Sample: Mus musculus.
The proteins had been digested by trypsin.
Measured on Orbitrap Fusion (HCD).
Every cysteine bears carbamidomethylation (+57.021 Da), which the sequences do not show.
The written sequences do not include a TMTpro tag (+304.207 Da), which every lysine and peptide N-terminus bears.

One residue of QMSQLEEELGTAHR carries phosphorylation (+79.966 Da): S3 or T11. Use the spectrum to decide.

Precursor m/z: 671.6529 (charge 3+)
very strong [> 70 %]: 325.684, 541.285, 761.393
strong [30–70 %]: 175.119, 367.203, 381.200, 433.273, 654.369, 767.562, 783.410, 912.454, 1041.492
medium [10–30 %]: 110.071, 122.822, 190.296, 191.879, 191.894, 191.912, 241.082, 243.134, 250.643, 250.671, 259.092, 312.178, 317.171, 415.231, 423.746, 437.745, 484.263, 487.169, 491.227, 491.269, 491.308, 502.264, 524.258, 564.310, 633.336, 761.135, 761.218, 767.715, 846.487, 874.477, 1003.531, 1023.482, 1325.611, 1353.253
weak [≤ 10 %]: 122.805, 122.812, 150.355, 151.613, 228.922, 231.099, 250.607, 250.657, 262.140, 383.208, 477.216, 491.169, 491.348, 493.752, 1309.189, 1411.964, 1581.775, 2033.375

Evidence: y5 at 541.285, y6 at 654.369 and y8 at 912.454. Fits S3. Does not fit T11. The modification lies on S3, hence QMS[+79.9663]QLEEELGTAHR.

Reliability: confident, 99%
Fragment assignments: 110.071 H immonium; 175.119 y1; 231.099 EE-CO internal; 241.082 EE-H2O internal; 243.134 LE internal; 259.092 EE internal; 262.140 y5-H2O^2; 312.178 y2; 433.273 b1; 484.263 y4; 524.258 y5-NH3; 541.285 y5; 564.310 b2; 633.336 b3-H3PO4; 654.369 y6; 761.393 b4-H3PO4; 783.410 y7; 874.477 b5-H3PO4; 912.454 y8; 1023.482 y9-H2O; 1041.492 y9